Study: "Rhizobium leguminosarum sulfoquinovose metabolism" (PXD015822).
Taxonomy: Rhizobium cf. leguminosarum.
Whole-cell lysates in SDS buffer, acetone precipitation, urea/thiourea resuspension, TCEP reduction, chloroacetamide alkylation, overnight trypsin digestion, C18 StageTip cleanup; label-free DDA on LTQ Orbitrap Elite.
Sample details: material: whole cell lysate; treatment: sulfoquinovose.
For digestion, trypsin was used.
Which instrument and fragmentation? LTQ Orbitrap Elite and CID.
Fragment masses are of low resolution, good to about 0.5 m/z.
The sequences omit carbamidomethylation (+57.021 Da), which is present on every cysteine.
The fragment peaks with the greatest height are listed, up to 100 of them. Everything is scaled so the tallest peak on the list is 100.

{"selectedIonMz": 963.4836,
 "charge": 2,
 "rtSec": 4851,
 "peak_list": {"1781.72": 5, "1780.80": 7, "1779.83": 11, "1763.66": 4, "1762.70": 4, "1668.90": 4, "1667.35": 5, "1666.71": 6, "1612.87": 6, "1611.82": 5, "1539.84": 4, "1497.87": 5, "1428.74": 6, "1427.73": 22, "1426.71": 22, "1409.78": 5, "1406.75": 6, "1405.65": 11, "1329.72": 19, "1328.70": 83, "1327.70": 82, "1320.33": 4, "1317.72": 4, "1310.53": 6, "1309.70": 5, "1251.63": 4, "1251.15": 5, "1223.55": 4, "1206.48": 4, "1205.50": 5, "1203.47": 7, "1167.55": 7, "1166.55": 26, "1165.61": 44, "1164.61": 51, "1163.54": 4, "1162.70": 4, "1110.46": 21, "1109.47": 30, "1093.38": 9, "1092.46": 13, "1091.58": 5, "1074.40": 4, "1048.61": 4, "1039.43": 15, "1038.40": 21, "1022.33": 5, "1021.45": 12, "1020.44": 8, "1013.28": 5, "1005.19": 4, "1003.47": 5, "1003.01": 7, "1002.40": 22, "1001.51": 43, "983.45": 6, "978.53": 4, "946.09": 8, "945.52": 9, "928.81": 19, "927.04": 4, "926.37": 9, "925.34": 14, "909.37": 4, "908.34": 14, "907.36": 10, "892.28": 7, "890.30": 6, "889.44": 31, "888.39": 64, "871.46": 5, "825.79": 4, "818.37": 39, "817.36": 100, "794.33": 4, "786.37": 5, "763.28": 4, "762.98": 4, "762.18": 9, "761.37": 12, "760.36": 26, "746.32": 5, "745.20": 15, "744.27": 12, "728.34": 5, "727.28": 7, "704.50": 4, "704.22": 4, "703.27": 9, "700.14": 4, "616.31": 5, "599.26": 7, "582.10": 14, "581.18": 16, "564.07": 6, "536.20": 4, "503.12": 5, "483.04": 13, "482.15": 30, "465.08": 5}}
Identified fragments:
503.12,y4
616.31,y5 +L
703.27,y6 +S
760.36,y7 +G
817.36,y8 +G
888.39,y9 +A
1001.51,y10 +L
1164.61,y11 +Y
1327.70,y12 +Y
1426.71,y13 +V
1497.87,y14 +A
1611.82,y15 +N
925.34,b8
1038.40,b9 +L
1109.47,b10 +A
1223.55,b12 +GG
1310.53,b13 +S
1666.71,b16 +LDQ
1779.83,b17 +L
871.46,y9-17
983.45,y10-18
1309.70,y12-18
482.15,b5-18
581.18,b6-18
744.27,b7-18
745.20,b7-17
907.36,b8-18
908.34,b8-17
1020.44,b9-18
1021.45,b9-17
1092.46,b10-17
1205.50,b12-18
1405.65,b14-18
1762.70,b17-17
704.22,y6 13C
746.32,b7-17 13C
761.37,y7 13C
818.37,y8 13C
889.44,y9 13C
909.37,b8-17 13C
926.37,b8 13C
1002.40,y10 13C
1022.33,b9-17 13C
1039.43,b9 13C
1093.38,b10-17 13C
1110.46,b10 13C
1165.61,y11 13C
1328.70,y12 13C
1427.73,y13 13C
1763.66,b17-17 13C
1780.80,b17 13C
Peptide call: EGQNAVYYLAGGSLDQLK
Certainty: 99%
Alternative assignments: n/a
Mods: none | Chemical formula: C85H132N22O29 | Theoretical neutral mass: 1924.9531 Da | Mass error: -0.2 ppm | Matched intensity: 76% | Cleavages seen: 14 of 17 | Measured neutral mass: 1924.953 Da | Order not shown by the fragments: E1-Q3, D15-Q16